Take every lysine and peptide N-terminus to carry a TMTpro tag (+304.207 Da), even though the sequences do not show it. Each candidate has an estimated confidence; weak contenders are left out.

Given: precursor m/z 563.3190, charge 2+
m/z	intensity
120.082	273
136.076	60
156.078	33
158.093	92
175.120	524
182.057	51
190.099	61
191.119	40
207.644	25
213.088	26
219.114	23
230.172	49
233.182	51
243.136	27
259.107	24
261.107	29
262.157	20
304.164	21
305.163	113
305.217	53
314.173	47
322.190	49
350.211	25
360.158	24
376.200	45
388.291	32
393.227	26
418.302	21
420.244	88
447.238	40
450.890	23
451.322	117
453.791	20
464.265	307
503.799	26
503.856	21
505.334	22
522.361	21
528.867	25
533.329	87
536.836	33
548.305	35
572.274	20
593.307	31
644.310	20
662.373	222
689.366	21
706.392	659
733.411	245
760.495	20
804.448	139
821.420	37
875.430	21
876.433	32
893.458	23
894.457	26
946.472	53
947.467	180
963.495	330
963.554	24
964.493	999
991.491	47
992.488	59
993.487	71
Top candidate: DLEAAFR
Assignment confidence: 99%
Next best: n/a
Modifications: only the fixed ones
Chemical formula: C44[13C]7H81N11[15N]2O15
Calculated monoisotopic mass: 1124.6151 Da
Error: +7.4 ppm
Intensity explained: 53%
Protein: Histone-lysine N-methyltransferase KMT5C (Kmt5c, Q6Q783)
Protein positions: 60-66
Residues the ladder does not order: none
Explained peaks: immonium F at 120.082; y1-NH3 at 158.093; y1 at 175.120; internal-AF-CO at 191.119; internal-AF at 219.114; internal-LE at 243.136; y2-NH3 at 305.163; cleaved tag at 305.217; internal-LEA at 314.173; y2 at 322.190; y3-NH3 at 376.200; y3 at 393.227; b1 at 420.244; y4-NH3 at 447.238; y4 at 464.265; a2 at 505.334; b2 at 533.329; y5 at 593.307; b3 at 662.373; y6-NH3 at 689.366; y6 at 706.392; b4 at 733.411; b5 at 804.448

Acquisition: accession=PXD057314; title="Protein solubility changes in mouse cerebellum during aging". Source organism: Mus musculus. Conditions of this sample: run type: fraction series; material: cerebellum; fraction: 64. Digestion was done with trypsin. Spectra were recorded on Orbitrap Exploris 480 using HCD fragmentation.